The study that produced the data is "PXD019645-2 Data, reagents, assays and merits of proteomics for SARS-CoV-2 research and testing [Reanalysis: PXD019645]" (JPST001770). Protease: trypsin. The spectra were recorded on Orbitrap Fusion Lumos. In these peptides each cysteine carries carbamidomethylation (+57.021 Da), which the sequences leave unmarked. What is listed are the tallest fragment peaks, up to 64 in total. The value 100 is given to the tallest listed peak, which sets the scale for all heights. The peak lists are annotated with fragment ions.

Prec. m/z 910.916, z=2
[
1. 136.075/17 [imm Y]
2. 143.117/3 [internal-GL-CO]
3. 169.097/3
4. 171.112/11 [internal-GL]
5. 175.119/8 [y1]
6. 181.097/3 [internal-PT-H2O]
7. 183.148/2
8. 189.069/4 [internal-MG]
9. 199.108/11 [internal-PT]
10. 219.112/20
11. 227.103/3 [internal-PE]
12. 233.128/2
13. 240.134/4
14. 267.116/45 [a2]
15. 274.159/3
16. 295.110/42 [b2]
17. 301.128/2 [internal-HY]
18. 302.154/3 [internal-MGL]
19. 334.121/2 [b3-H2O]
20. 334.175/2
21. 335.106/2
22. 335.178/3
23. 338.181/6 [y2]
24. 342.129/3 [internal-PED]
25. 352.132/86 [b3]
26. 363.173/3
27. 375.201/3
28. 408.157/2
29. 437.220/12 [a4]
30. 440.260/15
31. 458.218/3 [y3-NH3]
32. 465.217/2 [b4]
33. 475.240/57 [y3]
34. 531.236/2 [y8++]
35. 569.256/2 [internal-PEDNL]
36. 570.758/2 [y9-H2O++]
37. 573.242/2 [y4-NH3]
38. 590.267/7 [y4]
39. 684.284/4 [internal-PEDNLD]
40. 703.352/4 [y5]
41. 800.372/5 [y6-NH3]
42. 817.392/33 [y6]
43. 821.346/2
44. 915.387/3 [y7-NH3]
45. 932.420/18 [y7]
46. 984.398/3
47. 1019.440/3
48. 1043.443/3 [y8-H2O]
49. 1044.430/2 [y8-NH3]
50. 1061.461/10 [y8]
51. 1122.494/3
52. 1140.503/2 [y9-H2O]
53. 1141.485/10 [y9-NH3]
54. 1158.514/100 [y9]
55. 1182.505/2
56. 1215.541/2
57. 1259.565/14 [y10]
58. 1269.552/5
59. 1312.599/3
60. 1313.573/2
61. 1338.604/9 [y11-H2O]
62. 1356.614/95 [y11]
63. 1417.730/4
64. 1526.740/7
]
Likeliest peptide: YMGLPTPEDNLDHYR, 99%
Modified residues: none; Elemental formula: C80H117N21O26S; Theoretical neutral mass: 1819.8199 Da; Matched intensity: 87%; Bonds covered: 13 of 14; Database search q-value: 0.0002; Residues the ladder does not order: Y1-M2